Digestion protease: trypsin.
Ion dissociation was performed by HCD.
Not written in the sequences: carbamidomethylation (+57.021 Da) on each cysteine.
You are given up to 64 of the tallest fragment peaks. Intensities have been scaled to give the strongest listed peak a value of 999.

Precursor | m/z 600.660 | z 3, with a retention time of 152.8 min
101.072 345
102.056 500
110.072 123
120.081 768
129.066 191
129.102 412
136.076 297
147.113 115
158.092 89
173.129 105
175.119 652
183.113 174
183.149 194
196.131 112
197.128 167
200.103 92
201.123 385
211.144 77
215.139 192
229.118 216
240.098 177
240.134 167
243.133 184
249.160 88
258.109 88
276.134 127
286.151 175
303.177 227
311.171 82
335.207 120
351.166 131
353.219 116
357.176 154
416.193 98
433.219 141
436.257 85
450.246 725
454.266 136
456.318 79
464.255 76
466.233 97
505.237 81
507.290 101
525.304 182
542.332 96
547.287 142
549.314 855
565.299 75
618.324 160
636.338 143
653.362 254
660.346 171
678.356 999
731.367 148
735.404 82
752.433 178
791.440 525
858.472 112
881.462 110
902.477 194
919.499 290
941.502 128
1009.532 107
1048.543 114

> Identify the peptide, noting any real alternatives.
(pyro)-QKLTAQVEQLEVFQR
Probability correct: 99%

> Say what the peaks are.
y5 at 678.356, y4 at 549.314, Imm-F at 120.081, y3 at 450.246, y1 at 175.119, y6 at 791.440, Imm-E at 102.056, int. VE-CO at 201.123, Imm-Q at 101.072, y7 at 919.499, b6 at 653.362, y2 at 303.177, int. VE at 229.118, y7-NH3 at 902.477, int. LT at 215.139, int. LE at 243.133, b5 at 525.304, b7 at 752.433, int. EQ-H2O at 240.098, y2-NH3 at 286.151, y5-H2O at 660.346, int. LT-H2O at 197.128, b2 at 240.134, int. QVE at 357.176, b6-NH3 at 636.338, y3-NH3 at 433.219, b4 at 454.266, int. FQ at 276.134, b3-H2O at 335.207, b3 at 353.219, y8 at 1048.543, b9 at 1009.532, b5-H2O at 507.290, int. AQ at 200.103, y1-NH3 at 158.092, int. EQ at 258.109, b4-H2O at 436.257, b7-NH3 at 735.404, y9-H2O++ at 565.299

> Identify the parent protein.
Nuclear mitotic apparatus protein 1 (NUMA1, Q14980), residues 1531 to 1545.

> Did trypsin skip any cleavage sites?
Yes: after K2 (1 in all).

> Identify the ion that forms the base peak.
The peak at m/z 678.356 is the ion y5, which here means the last 5 residues (EVFQR), charge 1+.